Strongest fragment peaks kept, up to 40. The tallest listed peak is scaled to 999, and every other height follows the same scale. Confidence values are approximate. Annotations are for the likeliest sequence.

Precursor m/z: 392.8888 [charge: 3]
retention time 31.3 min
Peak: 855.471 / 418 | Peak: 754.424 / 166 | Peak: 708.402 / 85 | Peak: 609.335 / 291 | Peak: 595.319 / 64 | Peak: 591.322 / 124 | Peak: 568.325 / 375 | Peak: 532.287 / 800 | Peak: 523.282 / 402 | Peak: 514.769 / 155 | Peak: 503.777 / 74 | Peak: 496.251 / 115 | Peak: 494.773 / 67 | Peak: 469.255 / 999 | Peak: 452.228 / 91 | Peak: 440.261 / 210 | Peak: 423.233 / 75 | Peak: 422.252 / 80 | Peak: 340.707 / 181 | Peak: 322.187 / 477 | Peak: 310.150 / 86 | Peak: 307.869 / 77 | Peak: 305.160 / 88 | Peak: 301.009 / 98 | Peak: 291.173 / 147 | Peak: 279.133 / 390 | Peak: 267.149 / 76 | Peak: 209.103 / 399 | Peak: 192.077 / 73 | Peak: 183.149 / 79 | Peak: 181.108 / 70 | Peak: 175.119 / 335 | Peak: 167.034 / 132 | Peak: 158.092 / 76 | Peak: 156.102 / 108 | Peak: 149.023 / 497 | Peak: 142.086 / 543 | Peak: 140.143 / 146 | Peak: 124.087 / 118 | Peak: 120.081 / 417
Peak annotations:
175.119 → y1 +R
322.187 → y2 +F
469.255 → y3 +F
568.325 → y4 +V
503.777 → y7++ +HTK[Lactyl]
532.287 → y8++ +G
609.335 → b5
708.402 → b6 +V
855.471 → b7 +F
158.092 → y1-NH3
305.160 → y2-NH3
452.228 → y3-NH3
494.773 → y7-H2O++
523.282 → y8-H2O++
591.322 → b5-H2O
496.251 → int. GHTK[Lactyl]
120.081 → imm F
Best candidate: LGHTK[Lactyl]VFFR (0.45); else IGHTK[Lactyl]VFFR (0.45)

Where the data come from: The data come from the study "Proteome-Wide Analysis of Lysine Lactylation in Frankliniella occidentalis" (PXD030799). Sample source (organism): Frankliniella sp. BIOUG14947-G11. Conditions of this sample: material: whole insect; extract: anti-lactyllysine immunoaffinity enrichment. Digestion: trypsin. Spectra were recorded on Q Exactive HF using HCD fragmentation.